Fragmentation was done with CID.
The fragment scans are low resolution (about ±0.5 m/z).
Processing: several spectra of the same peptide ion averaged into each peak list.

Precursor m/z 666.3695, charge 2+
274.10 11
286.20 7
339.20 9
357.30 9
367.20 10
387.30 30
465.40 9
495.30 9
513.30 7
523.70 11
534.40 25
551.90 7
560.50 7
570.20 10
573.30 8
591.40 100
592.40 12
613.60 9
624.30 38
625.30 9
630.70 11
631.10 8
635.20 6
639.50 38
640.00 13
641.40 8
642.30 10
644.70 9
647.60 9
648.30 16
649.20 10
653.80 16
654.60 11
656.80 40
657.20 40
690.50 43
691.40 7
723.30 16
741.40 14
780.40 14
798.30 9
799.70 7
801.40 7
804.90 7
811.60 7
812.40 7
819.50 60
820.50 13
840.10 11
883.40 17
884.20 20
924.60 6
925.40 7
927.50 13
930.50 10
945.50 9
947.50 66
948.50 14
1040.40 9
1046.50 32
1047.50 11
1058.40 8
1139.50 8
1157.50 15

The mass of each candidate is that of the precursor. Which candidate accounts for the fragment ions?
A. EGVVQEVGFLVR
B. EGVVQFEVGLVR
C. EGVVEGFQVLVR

The answer is A.

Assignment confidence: 99%
Peak labels:
| m/z | ion |
|---|---|
| 274.10 | y2 |
| 387.30 | y3 |
| 534.40 | y4 |
| 591.40 | y5 |
| 690.50 | y6 |
| 819.50 | y7 |
| 947.50 | y8 |
| 1046.50 | y9 |
| 286.20 | b3 |
| 513.30 | b5 |
| 642.30 | b6 |
| 741.40 | b7 |
| 798.30 | b8 |
| 945.50 | b9 |
| 1157.50 | b11 |
| 801.40 | y7-18 |
| 930.50 | y8-17 |
| 367.20 | b4-18 |
| 495.30 | b5-18 |
| 624.30 | b6-18 |
| 723.30 | b7-18 |
| 780.40 | b8-18 |
| 927.50 | b9-18 |
| 357.30 | a4 |
| 657.20 | p-18^2 |
| 592.40 | y5 iso1 |
| 691.40 | y6 iso1 |
| 820.50 | y7 iso1 |
| 948.50 | y8 iso1 |
| 1047.50 | y9 iso1 |